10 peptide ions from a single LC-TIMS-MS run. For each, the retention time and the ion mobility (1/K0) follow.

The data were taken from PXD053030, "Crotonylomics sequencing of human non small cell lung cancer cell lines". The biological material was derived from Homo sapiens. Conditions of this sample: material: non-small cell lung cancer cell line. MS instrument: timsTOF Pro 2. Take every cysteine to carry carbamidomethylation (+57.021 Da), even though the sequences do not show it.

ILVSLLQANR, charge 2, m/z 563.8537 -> 1/K0 0.898, RT 40.5 min
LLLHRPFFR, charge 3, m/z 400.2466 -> 1/K0 0.778, RT 28.3 min
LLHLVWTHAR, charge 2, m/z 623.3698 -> 1/K0 0.979, RT 28.8 min
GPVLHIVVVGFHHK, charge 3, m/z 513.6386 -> 1/K0 0.837, RT 30.9 min
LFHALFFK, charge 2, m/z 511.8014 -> 1/K0 0.871, RT 41.3 min
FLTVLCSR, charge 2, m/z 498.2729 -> 1/K0 0.859, RT 33.8 min
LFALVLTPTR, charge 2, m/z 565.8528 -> 1/K0 0.898, RT 50.0 min
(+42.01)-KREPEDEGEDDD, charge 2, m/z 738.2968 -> 1/K0 0.960, RT 7.7 min
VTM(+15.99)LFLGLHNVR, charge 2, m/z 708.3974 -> 1/K0 1.051, RT 37.2 min
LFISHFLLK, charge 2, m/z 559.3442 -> 1/K0 0.946, RT 45.9 min